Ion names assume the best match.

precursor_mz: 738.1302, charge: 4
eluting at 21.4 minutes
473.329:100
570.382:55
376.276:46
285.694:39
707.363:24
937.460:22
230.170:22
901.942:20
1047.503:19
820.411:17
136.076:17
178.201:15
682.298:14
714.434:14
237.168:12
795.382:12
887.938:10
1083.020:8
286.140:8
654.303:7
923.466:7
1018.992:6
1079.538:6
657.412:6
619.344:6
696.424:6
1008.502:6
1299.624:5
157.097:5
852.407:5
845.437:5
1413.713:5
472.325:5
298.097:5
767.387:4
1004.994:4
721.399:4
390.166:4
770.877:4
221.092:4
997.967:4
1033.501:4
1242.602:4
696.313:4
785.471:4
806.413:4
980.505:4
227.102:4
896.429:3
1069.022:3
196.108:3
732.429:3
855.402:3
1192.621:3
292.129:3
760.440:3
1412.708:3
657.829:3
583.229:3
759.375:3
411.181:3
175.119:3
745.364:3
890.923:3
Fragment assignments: 136.08 -> imm. Y; 157.10 -> b2; 221.09 -> internal YG; 227.10 -> internal PE; 230.17 -> whole tag; 237.17 -> y2++; 285.69 -> y3++; 286.14 -> b3; 292.13 -> internal AYG; 298.10 -> internal C(+57.02)H; 376.28 -> y1; 390.17 -> internal PEY; 411.18 -> internal C(+57.02)HI; 473.33 -> y2; 570.38 -> y3; 619.34 -> internal TC(+57.02)K(+229.16); 654.30 -> a6; 657.41 -> y4; 682.30 -> b6; 696.42 -> y5-H2O; 707.36 -> b10++; 714.43 -> y5; 732.43 -> internal ITC(+57.02)K(+229.16); 767.39 -> a7; 785.47 -> y6; 795.38 -> b7; 820.41 -> b12++; 896.43 -> b8; 901.94 -> b13++; 937.46 -> b14++; 1018.99 -> b15++; 1047.50 -> b16++; 1083.02 -> b17++; 1413.71 -> b10
Likeliest peptide: VGEVC(+57.02)HITC(+57.02)K(+229.16)PEYAYGAAGSPPK(+229.16) (99%)
Monoisotopic mass: 2948.4930 Da
Precursor error: -0.5 ppm
Share of listed intensity explained: 80%
Bond coverage: 17 of 22
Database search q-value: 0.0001
Protein match: Peptidyl-prolyl cis-trans isomerase FKBP4 (Fkbp4, P30416)
Species: Mus musculus
Precursor neutral mass: 2948.492 Da

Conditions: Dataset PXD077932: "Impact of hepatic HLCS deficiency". The sample under study is from Mus musculus. Proteolysis was carried out with trypsin. Spectra were recorded on Orbitrap Fusion Lumos using HCD fragmentation.